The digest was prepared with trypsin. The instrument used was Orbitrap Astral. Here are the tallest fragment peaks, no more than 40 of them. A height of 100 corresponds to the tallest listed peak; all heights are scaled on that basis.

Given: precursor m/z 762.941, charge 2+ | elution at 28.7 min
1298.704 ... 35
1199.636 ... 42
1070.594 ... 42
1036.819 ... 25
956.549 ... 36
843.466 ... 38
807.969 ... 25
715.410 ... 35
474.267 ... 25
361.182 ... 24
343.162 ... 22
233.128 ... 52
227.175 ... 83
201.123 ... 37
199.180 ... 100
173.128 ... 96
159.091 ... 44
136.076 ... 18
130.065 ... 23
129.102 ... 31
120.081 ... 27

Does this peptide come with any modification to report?
No reportable modification.

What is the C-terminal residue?
Arginine, symbol R.

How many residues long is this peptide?
The peptide is 13 residues long.

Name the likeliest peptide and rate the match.
#1 LIVENLQLQIGER: 99%

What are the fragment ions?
{"361.182": "y3", "474.267": "y4", "715.410": "y6", "843.466": "y7", "956.549": "y8", "1070.594": "y9", "1199.636": "y10", "1298.704": "y11", "227.175": "b2", "199.180": "a2", "343.162": "int(VEN)"}

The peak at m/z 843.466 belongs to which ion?
m/z: 843.466 | Ion: y7 | Description: the last 7 residues (QLQIGER), charge 1+

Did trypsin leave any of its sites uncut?
No missed cleavages.